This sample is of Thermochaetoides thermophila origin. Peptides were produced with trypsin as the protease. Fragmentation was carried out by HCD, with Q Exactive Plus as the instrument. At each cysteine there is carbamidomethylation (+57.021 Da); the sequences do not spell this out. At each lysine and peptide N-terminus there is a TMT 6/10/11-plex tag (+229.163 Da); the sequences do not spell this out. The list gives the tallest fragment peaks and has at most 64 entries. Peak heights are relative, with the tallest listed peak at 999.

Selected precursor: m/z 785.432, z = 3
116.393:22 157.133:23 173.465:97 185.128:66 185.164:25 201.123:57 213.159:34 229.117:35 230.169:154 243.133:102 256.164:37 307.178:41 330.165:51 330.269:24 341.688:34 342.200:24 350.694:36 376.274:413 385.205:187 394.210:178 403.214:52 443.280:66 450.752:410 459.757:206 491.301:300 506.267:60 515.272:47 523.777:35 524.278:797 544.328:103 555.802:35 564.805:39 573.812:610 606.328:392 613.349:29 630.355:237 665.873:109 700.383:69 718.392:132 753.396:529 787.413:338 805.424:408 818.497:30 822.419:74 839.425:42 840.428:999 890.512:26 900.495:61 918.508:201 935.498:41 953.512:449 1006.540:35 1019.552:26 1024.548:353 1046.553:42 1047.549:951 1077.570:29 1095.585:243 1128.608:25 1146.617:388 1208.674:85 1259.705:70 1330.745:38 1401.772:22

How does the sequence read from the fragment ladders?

At charge 3+, a precursor m/z of 785.432 gives a neutral mass of 2353.274 Da.

Reading from the C-terminal end, the y series starts at water plus a proton (19.018):
y1 376.274: +357.256 = K(+229.16)
y2 491.301: +115.027 = D
y3 606.328: +115.027 = D
y4 753.396: +147.068 = F
y5 840.428: +87.032 = S
y6 953.512: +113.084 = L/I
y7 1024.548: +71.036 = A
y8 1095.585: +71.037 = A
y9 1208.674: +113.089 = L/I
Intact peptide (MH+) less the final y ion: 1145.61 = residues left unassigned

b ions in order from the N-terminus, measured from a proton (1.007):
b? 443.280: +442.273 = possibly G + R, or N + V, after taking off the terminal +229.16 (order not shown)
b? 544.328: +101.048 = T
b? 718.392: +174.064 = tentatively S + S
b? 805.424: +87.032 = S
b? 918.508: +113.084 = L/I
b? 1047.549: +129.041 = E
b? 1146.617: +99.068 = V
b? 1259.705: +113.088 = L/I
b? 1330.745: +71.040 = A
b? 1401.772: +71.027 = A

These steps get as far as {442.273}T{174.064}SLEVLAALSFDDK, leaving the gaps open. I and L are not distinguished.

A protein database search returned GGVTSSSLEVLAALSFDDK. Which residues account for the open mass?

[TMT6plex]-GGV accounts for the 442.273 gap (calc. 442.274).
SS accounts for the 174.064 gap (calc. 174.064).
The whole peptide comes to 2353.278 Da, against 2353.274 measured.

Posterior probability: 99%
Annotation: 840.428: y5 | 1047.549: b9 | 753.396: y4 | 953.512: y6 | 376.274: y1 | 805.424: b7 | 606.328: y3 | 1146.617: b10 | 1024.548: y7 | 787.413: b7-H2O | 491.301: y2 | 1095.585: y8 | 918.508: b8 | 230.169: tag ion | 718.392: b6 | 544.328: b4 | 243.133: internal LE | 1208.674: y9 | 822.419: y5-H2O | 1259.705: b11 | 700.383: b6-H2O | 443.280: b3 | 185.128: internal LA | 900.495: b8-H2O | 201.123: internal VT | 330.165: internal SLE | 935.498: y6-H2O | 1330.745: b12 | 256.164: internal LAA | 229.117: internal EV | 1006.540: y7-H2O | 213.159: internal VL | 1077.570: y8-H2O | 613.349: b5-H2O | 890.512: a8 | 1019.552: a9 | 1128.608: b10-H2O | 185.164: internal VL-CO | 342.200: internal LEV | 157.133: internal LA-CO | 1401.772: b13